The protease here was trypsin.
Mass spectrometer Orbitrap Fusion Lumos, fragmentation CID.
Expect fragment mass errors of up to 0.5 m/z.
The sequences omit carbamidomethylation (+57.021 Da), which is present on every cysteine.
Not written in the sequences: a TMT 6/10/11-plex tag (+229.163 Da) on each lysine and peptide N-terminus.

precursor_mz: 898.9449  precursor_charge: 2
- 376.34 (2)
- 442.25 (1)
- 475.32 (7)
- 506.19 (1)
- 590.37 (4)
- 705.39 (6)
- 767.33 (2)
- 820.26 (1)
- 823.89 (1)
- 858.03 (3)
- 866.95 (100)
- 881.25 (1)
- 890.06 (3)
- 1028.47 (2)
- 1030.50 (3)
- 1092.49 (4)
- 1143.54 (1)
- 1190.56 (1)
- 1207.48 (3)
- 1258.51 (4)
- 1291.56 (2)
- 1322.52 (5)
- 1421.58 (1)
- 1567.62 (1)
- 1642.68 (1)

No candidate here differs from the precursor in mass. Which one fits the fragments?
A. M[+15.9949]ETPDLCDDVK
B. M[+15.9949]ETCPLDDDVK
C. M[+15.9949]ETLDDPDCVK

B

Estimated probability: 0.99
Explained peaks: 376.34 is y1, 475.32 is y2, 506.19 is b2, 590.37 is y3, 705.39 is y4, 767.33 is b4, 890.06 is precursor-H2O++, 1030.50 is y7, 1092.49 is b7, 1207.48 is b8, 1291.56 is y9, 1322.52 is b9, 1421.58 is b10